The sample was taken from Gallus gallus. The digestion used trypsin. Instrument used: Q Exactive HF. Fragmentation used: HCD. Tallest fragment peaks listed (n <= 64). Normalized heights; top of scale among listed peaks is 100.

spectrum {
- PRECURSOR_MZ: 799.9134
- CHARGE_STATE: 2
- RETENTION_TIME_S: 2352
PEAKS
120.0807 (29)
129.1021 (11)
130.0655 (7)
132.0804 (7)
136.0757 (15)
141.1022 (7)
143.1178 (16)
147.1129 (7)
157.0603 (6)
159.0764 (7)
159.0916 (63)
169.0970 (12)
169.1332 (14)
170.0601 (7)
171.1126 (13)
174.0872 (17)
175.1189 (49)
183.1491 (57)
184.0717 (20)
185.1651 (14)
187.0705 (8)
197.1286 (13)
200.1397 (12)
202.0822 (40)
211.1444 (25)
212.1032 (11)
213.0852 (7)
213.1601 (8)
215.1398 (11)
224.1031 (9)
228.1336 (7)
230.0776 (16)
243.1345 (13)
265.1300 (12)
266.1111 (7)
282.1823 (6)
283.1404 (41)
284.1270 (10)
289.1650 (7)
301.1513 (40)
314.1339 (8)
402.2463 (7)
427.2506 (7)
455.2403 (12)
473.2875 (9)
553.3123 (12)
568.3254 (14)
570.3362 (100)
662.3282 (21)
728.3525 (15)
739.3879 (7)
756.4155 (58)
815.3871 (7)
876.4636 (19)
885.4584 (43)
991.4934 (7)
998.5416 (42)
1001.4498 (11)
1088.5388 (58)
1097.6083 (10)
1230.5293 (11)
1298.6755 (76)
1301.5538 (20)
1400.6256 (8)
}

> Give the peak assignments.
{"y1": 175.1189, "y6": 662.3282, "y8": 876.4636, "y9": 991.4934, "y10": 1088.5388, "y12": 1298.6755, "b2": 202.0822, "b3": 301.1513, "b2-H2O": 184.0717, "b3-H2O": 283.1404, "b3-NH3": 284.1270, "a2": 174.0872, "int. PDT": 314.1339}

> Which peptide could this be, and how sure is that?
NSVPLPDTIGAIMDR
Certainty: very strong
Likely also present: VAFHLC[+57.0215]SGENDAVLEWPALNR/3 at m/z 800.06, with b2 171.1126, y3 402.2463, b4 455.2403, b5 568.3254, y5 570.3362, b6 728.3525, y6 756.4155, b7 815.3871, y7 885.4584, y8 998.5416, b9 1001.4498, y9 1097.6083, b12 1301.5538, b13 1400.6256